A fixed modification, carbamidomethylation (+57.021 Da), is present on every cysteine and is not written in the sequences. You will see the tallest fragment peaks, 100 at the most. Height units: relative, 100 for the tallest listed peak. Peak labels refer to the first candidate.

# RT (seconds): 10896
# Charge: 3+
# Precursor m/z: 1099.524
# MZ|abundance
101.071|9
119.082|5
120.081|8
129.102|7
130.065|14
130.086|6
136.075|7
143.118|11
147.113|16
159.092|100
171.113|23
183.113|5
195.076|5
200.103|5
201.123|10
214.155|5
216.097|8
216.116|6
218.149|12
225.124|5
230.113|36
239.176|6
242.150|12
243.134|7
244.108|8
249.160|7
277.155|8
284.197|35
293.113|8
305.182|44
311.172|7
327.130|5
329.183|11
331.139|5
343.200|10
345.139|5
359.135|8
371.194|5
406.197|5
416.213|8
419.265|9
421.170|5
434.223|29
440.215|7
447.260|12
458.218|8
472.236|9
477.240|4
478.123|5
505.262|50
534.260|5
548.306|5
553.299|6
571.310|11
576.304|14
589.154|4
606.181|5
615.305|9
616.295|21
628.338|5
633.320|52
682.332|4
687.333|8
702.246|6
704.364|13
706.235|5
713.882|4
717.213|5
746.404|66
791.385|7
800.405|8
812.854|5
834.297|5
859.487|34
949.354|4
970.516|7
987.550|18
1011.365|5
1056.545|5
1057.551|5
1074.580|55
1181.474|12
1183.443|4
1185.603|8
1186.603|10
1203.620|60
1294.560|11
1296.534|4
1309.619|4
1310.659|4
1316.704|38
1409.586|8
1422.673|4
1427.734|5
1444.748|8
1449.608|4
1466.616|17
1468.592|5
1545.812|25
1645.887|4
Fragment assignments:
  159.092 imm W
  746.404 y(7)
  1203.620 y(11)
  1074.580 y(10)
  633.320 y(6)
  505.262 y(5)
  305.182 y(3)
  1316.704 y(12)
  230.113 int(TQ)
  284.197 b(3)
  859.487 y(8)
  434.223 y(4)
  1545.812 y(14)
  171.113 b(2)
  616.295 y(6)-NH3
  987.550 y(9)
  1466.616 b(13)
  147.113 y(1)
  576.304 b(5)
  704.364 b(6)
  218.149 y(2)
  242.150 int(QL)
  1181.474 b(10)
  447.260 b(4)
  329.183 int(VTQ)
  143.118 a(2)
  1294.560 b(11)
  343.200 int(TQL)
  201.123 y(2)-NH3
  1186.603 y(11)-NH3
  101.071 imm Q
  472.236 int(TQLE)
  615.305 y(6)-H2O
  419.265 a(4)
  359.135 int(DGW)
  244.108 int(GW)
  277.155 int(LY)
  416.213 y(4)-H2O
  1185.603 y(11)-H2O
  687.333 b(6)-NH3
  293.113 int(YE)
  1409.586 b(12)
  216.097 int(QS)
  129.102 y(1)-H2O
  243.134 int(LE)
  970.516 y(9)-NH3
  311.172 int(VTQ-H2O)
  791.385 b(7)
  136.075 imm Y
  249.160 int(LY-CO)
  130.086 y(1)-NH3
  1057.551 y(10)-NH3
  345.139 int(EQS)
  421.170 int(YEQ)
  406.197 int(LYE)
  548.306 a(5)
  478.123 int(SCDD)
  371.194 int(QLE)
  1427.734 y(13)-NH3
  225.124 int(LE-H2O)
  214.155 int(QL-CO)
  200.103 int(QA)
  327.130 int(EQS-H2O)
  713.882 y(13)-H2O^2
Peptide: AVLYEQSCDDIDGWVTQLESQIIQAESAK
Match confidence: 0.99
Modified residues: only the fixed ones
Formula: C142H222N36O52S
Intensity explained: 84%
Cleavages seen: 23 of 28
Source protein: Uncharacterized protein (DPMN_099610, A0A9D4LFY0)
Location: 42-70
Precursor neutral mass: 3295.550 Da

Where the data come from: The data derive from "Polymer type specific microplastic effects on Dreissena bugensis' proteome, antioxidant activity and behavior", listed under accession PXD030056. The sample was sourced from Dreissena rostriformis bugensis. Quagga mussels (Dreissena bugensis) were exposed for nine days to microplastic particles of polyamide, polyethylene terephthalate, polystyrene or polylactic acid, or to ground mussel shell as a natural particle control. Behaviour, antioxidant enzyme activity and the digestive gland proteome were compared between exposure groups. enzyme=trypsin. For these measurements the instrument was Q Exactive HF-X.